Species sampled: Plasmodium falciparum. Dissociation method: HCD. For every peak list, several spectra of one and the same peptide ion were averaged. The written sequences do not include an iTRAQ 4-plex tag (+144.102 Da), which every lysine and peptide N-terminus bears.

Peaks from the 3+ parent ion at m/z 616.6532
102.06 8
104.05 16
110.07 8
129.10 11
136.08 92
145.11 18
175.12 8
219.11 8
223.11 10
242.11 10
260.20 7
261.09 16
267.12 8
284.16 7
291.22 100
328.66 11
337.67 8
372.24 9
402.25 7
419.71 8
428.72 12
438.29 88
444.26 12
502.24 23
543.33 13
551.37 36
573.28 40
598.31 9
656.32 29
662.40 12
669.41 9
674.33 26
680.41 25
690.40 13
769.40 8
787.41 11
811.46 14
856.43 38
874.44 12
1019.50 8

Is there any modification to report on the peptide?
No, nothing to report.

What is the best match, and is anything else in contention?
ENNATLSYMELFK
Reliability: confident, 99%

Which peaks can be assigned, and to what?
102.06: imm(E), 104.05: imm(M), 136.08: imm(Y), 145.11: intact tag, 261.09: internal-ME, 291.22: y1, 438.29: y2, 502.24: b3, 551.37: y3, 573.28: b4, 656.32: b5-H2O, 662.40: y4-H2O, 674.33: b5, 680.41: y4, 769.40: b6-H2O, 787.41: b6, 811.46: y5, 856.43: b7-H2O, 874.44: b7, 1019.50: b8-H2O

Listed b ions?
b3, b4, b5, b6 and b7.

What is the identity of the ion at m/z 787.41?
m/z 787.41 is due to b6, that is, the first 6 residues (ENNATL), charge 1+.

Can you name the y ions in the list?
y1, y2, y3, y4 and y5.